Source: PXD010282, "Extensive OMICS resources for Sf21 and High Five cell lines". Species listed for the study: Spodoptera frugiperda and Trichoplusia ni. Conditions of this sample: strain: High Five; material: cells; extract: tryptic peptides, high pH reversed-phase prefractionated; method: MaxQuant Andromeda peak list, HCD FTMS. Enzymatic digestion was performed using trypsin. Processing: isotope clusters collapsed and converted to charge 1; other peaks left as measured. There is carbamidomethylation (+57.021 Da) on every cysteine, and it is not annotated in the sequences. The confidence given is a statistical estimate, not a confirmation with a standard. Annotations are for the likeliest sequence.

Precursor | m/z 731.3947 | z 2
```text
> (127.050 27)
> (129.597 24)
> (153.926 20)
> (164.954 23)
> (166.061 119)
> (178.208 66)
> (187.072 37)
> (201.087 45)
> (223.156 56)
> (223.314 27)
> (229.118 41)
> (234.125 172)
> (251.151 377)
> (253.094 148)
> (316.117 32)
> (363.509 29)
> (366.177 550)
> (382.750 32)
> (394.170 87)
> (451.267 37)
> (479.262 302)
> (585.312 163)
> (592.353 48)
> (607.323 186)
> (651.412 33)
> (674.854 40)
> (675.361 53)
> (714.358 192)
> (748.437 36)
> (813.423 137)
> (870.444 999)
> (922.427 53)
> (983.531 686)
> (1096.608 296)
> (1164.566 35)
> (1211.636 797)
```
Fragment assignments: y7 = 585.31, y8 = 714.36, y9 = 813.42, y10 = 870.44, y11 = 983.53, y12 = 1096.61, y13 = 1211.64, y14 2+ = 674.85, b2 = 251.15, b3 = 366.18, b4 = 479.26, b7 = 748.44, a2 = 223.16, a4 = 451.27, int(EG) = 187.07, int(DI) = 229.12, int(HD) = 253.09, y14 2+ 13C = 675.36
Proposed peptide: LHDILGVEGGGPAAR
Conf.: 0.99
PTMs: none
Chemical formula: C63H104N20O20
Theoretical neutral mass: 1460.7736 Da
Precursor mass error: +0.9 ppm
Backbone bonds with an ion: 8 of 14
Residues the ladder does not order: G9-R15